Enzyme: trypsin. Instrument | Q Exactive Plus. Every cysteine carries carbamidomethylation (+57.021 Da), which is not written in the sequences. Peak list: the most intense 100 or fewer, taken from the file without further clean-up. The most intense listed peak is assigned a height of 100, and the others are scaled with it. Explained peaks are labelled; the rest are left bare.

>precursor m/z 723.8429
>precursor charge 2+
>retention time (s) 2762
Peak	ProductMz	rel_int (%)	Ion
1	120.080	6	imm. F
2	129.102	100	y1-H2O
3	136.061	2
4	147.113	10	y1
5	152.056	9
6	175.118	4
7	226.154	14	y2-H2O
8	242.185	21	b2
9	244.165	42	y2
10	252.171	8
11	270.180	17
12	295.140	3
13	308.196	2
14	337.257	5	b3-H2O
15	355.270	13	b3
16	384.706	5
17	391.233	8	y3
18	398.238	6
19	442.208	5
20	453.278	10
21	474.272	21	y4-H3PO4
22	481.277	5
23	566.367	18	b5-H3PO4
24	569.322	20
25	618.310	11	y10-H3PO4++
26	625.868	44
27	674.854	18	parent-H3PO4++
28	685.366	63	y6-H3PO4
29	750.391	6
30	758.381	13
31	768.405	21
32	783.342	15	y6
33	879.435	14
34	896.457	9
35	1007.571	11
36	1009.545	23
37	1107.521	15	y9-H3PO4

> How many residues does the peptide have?
Length: 11 residues.

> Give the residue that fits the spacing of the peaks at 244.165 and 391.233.
Taking the difference yields 147.068, in agreement with phenylalanine (F), residue mass 147.068.

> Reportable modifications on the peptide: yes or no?
Yes, as follows: phosphorylation on T5 and phosphorylation on T8.

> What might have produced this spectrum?
IKLQT(ph)PNT(ph)FPK
How sure: 99%

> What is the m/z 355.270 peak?
m/z 355.270 is b3: the first 3 residues (IKL), charge 1+.